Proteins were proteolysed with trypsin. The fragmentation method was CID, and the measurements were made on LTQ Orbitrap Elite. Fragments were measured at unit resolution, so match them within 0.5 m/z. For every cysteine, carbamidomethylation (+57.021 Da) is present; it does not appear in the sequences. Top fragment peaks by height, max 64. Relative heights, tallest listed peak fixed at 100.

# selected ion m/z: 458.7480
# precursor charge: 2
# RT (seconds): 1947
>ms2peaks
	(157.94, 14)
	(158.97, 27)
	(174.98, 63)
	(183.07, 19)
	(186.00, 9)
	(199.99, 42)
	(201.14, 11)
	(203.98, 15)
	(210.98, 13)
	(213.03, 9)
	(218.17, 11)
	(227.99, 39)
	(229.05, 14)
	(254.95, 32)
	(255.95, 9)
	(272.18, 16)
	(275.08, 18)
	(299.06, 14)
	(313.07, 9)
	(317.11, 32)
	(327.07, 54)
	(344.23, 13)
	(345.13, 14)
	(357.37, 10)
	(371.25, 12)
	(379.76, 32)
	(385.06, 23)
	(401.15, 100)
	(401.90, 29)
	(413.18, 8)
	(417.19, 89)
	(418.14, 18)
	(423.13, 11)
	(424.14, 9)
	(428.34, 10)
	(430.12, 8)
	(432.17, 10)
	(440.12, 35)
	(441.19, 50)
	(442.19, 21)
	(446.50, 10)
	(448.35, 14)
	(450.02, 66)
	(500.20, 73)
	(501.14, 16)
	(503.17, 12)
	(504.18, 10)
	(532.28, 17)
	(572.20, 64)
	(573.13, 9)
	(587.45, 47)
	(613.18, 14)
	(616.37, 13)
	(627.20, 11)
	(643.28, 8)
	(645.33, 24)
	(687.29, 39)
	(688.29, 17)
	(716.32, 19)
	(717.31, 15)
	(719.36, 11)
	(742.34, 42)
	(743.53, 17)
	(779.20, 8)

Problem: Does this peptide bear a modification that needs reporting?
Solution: No modifications to list.

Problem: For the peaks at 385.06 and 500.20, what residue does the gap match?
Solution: With a residue mass of 115.03, aspartate (D) matches the gap of 115.14.

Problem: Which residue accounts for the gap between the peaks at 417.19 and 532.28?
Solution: The gap equals 115.09 and corresponds to aspartate (D), which has a residue mass of 115.03.

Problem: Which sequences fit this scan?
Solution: DRIDLER [secure]

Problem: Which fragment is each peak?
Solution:
* 174.98 = y(1)
* 417.19 = y(3)
* 532.28 = y(4)
* 645.33 = y(5)
* 401.15 = y(6)(2+)
* 272.18 = b(2)
* 385.06 = b(3)
* 500.20 = b(4)
* 742.34 = b(6)
* 450.02 = precursor-H2O(2+)
* 418.14 = y(3) M+1
* 501.14 = b(4) M+1
* 743.53 = b(6) M+1

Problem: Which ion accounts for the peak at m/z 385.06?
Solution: m/z 385.06 represents b(3), namely the first 3 residues (DRI), charge 1+.

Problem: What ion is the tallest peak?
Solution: The peak at m/z 401.15 belongs to y(6)(2+), i.e. the last 6 residues (RIDLER), charge 2+.